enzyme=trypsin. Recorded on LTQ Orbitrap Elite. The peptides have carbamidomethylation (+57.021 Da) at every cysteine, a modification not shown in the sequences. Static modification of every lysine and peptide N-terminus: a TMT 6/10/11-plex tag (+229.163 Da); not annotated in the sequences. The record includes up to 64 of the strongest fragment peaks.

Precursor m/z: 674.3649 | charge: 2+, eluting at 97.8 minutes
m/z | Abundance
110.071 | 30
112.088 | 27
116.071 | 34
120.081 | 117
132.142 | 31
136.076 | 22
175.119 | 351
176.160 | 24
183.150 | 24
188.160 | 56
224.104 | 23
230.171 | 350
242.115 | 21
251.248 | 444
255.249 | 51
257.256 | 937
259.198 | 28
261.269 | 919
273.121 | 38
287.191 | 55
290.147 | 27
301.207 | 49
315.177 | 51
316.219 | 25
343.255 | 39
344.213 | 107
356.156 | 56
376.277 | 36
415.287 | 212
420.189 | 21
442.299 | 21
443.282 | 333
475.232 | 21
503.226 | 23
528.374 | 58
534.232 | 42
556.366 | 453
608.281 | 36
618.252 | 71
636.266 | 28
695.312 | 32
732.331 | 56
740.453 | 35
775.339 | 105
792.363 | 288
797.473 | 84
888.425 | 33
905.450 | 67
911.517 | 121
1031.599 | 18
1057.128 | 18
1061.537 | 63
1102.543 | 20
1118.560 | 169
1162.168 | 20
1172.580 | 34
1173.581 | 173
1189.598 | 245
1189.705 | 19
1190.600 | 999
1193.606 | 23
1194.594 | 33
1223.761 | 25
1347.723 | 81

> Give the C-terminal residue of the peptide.
Arginine, written R.

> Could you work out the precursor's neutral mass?
Multiplying (m/z − 1.00728) by 2 gives a neutral mass of 1346.715 Da.

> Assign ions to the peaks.
112.088 R-NH3 immonium
120.081 F immonium
175.119 y1
224.104 internal PSG-H2O
230.171 whole tag
242.115 internal PSG
259.198 a1
273.121 y2-NH3
287.191 b1
290.147 y2
316.219 a2
344.213 b2
356.156 internal PSGN
415.287 a3
420.189 y3-NH3
443.282 b3
503.226 internal PSGNF
528.374 a4
534.232 y4-NH3
556.366 b4
608.281 y5
618.252 internal PSGNFD
695.312 y6
740.453 b6
775.339 y7-NH3
792.363 y7
797.473 b7
888.425 y8-NH3
905.450 y8
911.517 b8
1061.537 y10
1347.723 precursor

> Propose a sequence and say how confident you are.
#1 GGVLPSGNFDR: confident

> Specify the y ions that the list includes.
y1, y2, y5, y6, y7, y8 and y10.

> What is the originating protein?
Apextrin-like protein (apelB, G0YL86), residues 123 to 133.

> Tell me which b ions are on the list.
b1, b2, b3, b4, b6, b7 and b8.

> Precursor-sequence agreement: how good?
The calculated m/z comes out at 674.3646, for an error of +0.5 ppm.